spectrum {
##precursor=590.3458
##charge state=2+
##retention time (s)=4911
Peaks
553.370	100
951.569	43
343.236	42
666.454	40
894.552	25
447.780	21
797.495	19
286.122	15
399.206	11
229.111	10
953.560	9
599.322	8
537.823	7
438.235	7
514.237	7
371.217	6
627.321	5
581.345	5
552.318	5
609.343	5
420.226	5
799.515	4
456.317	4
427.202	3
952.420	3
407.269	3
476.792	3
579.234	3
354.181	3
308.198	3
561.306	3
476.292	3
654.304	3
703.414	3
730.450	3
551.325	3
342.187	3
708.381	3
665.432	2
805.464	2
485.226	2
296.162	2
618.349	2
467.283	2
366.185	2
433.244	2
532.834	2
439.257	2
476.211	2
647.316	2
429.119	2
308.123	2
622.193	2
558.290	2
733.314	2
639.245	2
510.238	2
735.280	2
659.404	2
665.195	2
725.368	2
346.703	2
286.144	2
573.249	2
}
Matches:
1. DLGPMIPLPVK | confident, 99%
Calculated mass: 1178.6733 Da
Intensity explained: 72%
Bonds covered: 8 of 10
From protein: Microtubule-associated protein 6 (MAP6, Q96JE9)
Location: 495-505
Organism: Homo sapiens
What each peak is: 343.236 y3 | 456.317 y4 | 553.370 y5 | 666.454 y6 | 797.495 y7 | 894.552 y8 | 447.780 y8²⁺ | 951.569 y9 | 476.292 y9²⁺ | 532.834 y10²⁺ | 286.144 b3 | 514.237 b5 | 627.321 b6 | 599.322 a6 | 581.345 precursor-H2O²⁺ | 286.122 internal-GPM | 308.198 internal-PLP | 342.187 internal-PMI | 399.206 internal-LGPM | 407.269 internal-PLPV | 476.792 y9²⁺+i

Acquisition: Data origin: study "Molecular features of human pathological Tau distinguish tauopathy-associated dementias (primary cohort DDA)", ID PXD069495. The origin of the sample is Homo sapiens. The sample: material: cerebral cortex; clinical group: chronic traumatic encephalopathy; extract: sarkosyl-insoluble fraction. Proteins were subjected to digestion with trypsin. Tandem mass spectra were obtained on timsTOF Pro.